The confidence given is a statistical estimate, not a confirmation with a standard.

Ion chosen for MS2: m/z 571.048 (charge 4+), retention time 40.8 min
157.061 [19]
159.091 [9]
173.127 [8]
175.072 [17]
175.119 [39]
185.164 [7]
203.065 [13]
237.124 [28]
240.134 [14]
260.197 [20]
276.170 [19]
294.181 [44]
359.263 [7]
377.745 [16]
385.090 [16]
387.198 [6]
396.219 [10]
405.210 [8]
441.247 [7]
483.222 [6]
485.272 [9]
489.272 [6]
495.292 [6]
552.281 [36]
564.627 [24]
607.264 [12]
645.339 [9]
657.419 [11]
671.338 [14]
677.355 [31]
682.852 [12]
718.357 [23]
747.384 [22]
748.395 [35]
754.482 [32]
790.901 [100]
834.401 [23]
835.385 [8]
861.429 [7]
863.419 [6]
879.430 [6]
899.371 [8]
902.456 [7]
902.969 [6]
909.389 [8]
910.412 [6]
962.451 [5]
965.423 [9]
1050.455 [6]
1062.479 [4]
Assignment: SDFKEYEKEQDKPANLVLK
Conf.: fairly high, 90%
Modifications: none; Calculated mass: 2280.1638 Da; Cleavages seen: 8 of 18; Precursor neutral mass: 2280.163 Da; Residues whose order the peaks leave open: S1-D2, F3-K4, Y6-E7, K8-K12, A14-L16, L18-K19
Fragment ions:
260.197	y2
359.263	y3
657.419	y6
754.482	y7
377.745	y7(2+)
902.456	y15(2+)
203.065	b2
607.264	b5
899.371	b7
175.072	a2

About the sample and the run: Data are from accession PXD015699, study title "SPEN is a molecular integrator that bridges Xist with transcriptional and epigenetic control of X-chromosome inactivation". Sample from Mus musculus. The sample: material: nuclear extract; extract: GFP-trap immunoprecipitate. Digest: trypsin. Fragmentation by HCD; spectra measured on Q Exactive HF-X.